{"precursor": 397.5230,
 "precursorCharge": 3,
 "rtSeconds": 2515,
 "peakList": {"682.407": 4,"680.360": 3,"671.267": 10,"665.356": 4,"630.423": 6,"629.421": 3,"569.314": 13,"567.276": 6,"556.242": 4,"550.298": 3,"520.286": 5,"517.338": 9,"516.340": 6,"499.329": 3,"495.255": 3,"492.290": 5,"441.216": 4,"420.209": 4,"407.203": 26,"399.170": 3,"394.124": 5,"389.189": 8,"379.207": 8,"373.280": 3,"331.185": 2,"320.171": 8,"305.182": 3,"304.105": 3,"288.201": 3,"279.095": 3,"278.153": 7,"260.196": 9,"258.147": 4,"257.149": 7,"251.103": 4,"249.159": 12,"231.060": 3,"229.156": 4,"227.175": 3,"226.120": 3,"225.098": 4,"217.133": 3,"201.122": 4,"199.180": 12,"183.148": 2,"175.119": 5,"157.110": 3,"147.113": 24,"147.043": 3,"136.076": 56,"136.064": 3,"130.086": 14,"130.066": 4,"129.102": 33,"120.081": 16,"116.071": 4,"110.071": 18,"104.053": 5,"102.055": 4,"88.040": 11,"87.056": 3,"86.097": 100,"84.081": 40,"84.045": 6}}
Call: RYSLDDYMK - 99%
Modified residues: none; Formula: C52H79N13O17S; Matched intensity: 64%; Backbone bonds with an ion: 7 of 8; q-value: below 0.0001; Order taken from the database: R1-Y2
Fragment annotation: immonium L/I 86.097, immonium Y 136.076, immonium K-NH3 84.081, y1-H2O 129.102, b3 407.203, y1 147.113, y1-NH3 130.086, immonium D 88.040, y5 671.267, a3 379.207, b2 320.171, b3-H2O 389.189, y2 278.153, a4 492.290, internal-DDY 394.124, immonium M 104.053, b4 520.286, internal-SL 201.122, y3 441.216, y4 556.242, internal-YS 251.103, internal-DD 231.060, internal-DY 279.095

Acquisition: The material is from Maribacter sp. MAR_2009_72. Experimental condition: strain: MAR_2009_72 (DSM 29384); material: cells; medium: HaHa_100V with 0.3 g/L casamino acids; treatment: galactose; dose: 2 g/L; time: harvest at OD600 0.25. Proteins were subjected to digestion with trypsin. Fragmentation was carried out by HCD, with Q Exactive HF as the instrument.